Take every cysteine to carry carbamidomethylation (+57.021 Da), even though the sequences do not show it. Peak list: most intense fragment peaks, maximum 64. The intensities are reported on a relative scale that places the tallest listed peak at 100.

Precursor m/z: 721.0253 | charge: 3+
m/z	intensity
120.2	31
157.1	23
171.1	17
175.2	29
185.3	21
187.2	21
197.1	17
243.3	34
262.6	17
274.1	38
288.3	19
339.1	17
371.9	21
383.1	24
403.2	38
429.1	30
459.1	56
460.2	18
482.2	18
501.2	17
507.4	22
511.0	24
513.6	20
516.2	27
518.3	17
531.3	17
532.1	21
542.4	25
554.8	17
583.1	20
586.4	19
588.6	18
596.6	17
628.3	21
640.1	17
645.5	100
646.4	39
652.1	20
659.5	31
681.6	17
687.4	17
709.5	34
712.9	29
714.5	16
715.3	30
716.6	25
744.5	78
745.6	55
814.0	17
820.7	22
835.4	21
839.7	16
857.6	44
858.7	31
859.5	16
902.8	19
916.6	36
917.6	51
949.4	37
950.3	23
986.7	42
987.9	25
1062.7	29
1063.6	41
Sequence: VDM(ox)VDDEELLELVELEVR
How sure: 0.99
Modifications: oxidation on M3
Molecular formula: C92H153N21O36S
Matched intensity: 40%
Backbone bonds with an ion: 10 of 17
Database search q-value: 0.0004
What each peak is:
y1-H2O 157.1
y1 175.2
a2 187.2
b2-H2O 197.1
y2 274.1
y3 403.2
y4 516.2
b9 2+ 532.1
b10 2+ 588.6
y5-NH3 628.3
y5 645.5
y5 13C 646.4
b12 2+ 709.5
precursor-H2O 3+ 715.3
y6 744.5
y7 857.6
y7 13C 858.7
b8 949.4
b8 13C 950.3
y8 986.7

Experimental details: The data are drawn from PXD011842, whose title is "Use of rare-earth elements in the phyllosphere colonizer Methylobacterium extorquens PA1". Taxonomy: Methylorubrum extorquens PA1. The sample: strain: PA1; material: bacterial cells. The proteins were cleaved with trypsin. Instrument: Orbitrap Fusion; fragmentation: HCD. MS2 resolution: low (0.5 m/z tolerance).